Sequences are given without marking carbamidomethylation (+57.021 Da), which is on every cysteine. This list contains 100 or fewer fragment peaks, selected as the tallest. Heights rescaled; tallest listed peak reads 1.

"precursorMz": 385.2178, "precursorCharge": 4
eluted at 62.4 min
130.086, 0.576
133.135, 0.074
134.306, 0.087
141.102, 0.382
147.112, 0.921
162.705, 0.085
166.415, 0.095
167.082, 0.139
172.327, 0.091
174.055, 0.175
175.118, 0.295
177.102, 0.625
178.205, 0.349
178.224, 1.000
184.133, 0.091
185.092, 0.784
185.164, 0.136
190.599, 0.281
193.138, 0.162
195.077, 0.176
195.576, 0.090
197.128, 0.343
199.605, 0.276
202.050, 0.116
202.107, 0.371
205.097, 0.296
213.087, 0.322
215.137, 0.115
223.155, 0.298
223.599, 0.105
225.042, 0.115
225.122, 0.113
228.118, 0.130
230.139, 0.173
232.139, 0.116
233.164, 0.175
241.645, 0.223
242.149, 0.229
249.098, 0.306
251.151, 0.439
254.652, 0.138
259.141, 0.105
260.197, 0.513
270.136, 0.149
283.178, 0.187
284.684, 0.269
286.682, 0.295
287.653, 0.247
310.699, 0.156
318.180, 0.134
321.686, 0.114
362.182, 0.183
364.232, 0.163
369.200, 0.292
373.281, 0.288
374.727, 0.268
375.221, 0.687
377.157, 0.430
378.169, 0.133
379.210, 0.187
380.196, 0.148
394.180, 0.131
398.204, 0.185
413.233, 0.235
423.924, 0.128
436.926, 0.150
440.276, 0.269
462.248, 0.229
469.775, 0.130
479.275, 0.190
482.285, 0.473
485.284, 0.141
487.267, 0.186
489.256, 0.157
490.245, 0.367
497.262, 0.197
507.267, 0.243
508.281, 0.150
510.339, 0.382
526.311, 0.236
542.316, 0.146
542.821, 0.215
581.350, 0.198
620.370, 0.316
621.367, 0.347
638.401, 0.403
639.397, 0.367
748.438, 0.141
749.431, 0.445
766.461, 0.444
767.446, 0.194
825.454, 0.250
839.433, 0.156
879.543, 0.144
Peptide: DPK[+114.0429]GFLQQHILK, confident
Modifications: a diglycine remnant of ubiquitin on K3; Molecular formula: C70H112N20O19; Precursor error: +0.5 ppm; Intensity explained: 33%; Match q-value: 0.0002; Species: Homo sapiens; Observed mass: 1536.842 Da; Order not shown by the fragments: D1-P2, G4-F5
Annotation: 130.09 [y1-NH3]; 147.11 [y1]; 185.09 [a2]; 195.08 [b2-H2O]; 213.09 [b2]; 228.12 [b3++]; 260.20 [y2]; 318.18 [GFL internal]; 364.23 [HIL internal]; 373.28 [y3]; 375.22 [y6-NH3++]; 379.21 [QHI internal]; 394.18 [QQH internal]; 440.28 [y7++]; 507.27 [LQQH internal]; 510.34 [y4]; 542.32 [y9++]; 621.37 [y5-NH3]; 638.40 [y5]; 749.43 [y6-NH3]; 766.46 [y6]; 879.54 [y7]

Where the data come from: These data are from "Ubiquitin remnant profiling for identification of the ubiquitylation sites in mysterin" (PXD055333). The origin of the sample is Homo sapiens. Sample details: strain: HEK293T; material: cells; genotype: mysterin RZ finger mutant (H4509A) overexpression; extract: K-ε-GG ubiquitin remnant peptide enrichment. The digesting enzyme was trypsin. Measured on Orbitrap Fusion Lumos (HCD).